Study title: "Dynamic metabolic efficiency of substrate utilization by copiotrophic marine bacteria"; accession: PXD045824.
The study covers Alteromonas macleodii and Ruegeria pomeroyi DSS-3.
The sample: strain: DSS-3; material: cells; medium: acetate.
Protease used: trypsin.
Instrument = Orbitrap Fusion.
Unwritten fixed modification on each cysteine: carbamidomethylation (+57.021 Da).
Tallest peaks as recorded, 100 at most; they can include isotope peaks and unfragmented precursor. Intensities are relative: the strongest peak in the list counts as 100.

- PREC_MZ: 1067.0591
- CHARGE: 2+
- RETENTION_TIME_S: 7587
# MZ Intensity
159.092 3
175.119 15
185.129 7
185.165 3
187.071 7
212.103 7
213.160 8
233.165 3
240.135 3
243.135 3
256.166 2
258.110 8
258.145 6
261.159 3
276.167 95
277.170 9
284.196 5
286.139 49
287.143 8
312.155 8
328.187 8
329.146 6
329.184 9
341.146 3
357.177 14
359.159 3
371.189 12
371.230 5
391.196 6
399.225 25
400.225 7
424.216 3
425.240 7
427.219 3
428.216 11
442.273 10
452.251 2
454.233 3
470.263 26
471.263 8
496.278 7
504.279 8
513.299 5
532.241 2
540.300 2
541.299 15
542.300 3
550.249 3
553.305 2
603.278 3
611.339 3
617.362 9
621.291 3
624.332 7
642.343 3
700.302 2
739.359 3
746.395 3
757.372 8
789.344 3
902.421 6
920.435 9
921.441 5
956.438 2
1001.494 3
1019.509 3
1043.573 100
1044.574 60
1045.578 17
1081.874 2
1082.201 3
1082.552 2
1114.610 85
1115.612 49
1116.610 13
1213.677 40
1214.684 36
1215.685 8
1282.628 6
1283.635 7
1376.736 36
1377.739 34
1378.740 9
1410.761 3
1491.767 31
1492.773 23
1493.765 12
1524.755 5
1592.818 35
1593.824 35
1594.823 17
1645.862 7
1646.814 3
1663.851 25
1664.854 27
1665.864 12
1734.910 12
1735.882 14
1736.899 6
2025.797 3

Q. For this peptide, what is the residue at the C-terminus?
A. That is arginine (R).

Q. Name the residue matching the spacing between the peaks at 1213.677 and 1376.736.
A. gap=163.059; residue=tyrosine (Y); residue mass=163.063

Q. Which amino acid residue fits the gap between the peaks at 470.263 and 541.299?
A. Peak-to-peak difference 71.036; matches alanine (A), residue mass 71.037.

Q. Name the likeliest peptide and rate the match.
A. ADVLAATDYVAPSLEILDTR, 0.99

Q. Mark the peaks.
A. 175.119 y1; 185.129 internal LA; 185.165 internal VL-CO; 187.071 b2; 213.160 internal VL; 243.135 internal LE; 256.166 internal LAA; 258.145 a3; 276.167 y2; 277.170 y2 isotope; 284.196 internal VLA; 286.139 b3; 287.143 b3 isotope; 328.187 internal DVL; 359.159 internal AATD; 371.230 a4; 391.196 y3; 399.225 b4; 400.225 b4 isotope; 427.219 internal PSLE; 452.251 b5-H2O; 470.263 b5; 471.263 b5 isotope; 504.279 y4; 513.299 a6; 540.300 internal PSLEI; 541.299 b6; 542.300 b6 isotope; 617.362 y5; 624.332 b7-H2O; 642.343 b7; 739.359 b8-H2O; 757.372 b8; 902.421 b9-H2O; 920.435 b9; 921.441 b9 isotope; 1001.494 b10-H2O; 1019.509 b10; 1043.573 y9; 1044.574 y9 isotope; 1045.578 y9 2nd isotope; 1114.610 y10; 1115.612 y10 isotope; 1116.610 y10 2nd isotope; 1213.677 y11; 1214.684 y11 isotope; 1215.685 y11 2nd isotope; 1376.736 y12; 1377.739 y12 isotope; 1378.740 y12 2nd isotope; 1491.767 y13; 1492.773 y13 isotope; 1493.765 y13 2nd isotope; 1592.818 y14; 1593.824 y14 isotope; 1594.823 y14 2nd isotope; 1646.814 y15-NH3; 1663.851 y15; 1664.854 y15 isotope; 1665.864 y15 2nd isotope

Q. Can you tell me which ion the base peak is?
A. mz=1043.573; ion=y9; description=the last 9 residues (PSLEILDTR), charge 1+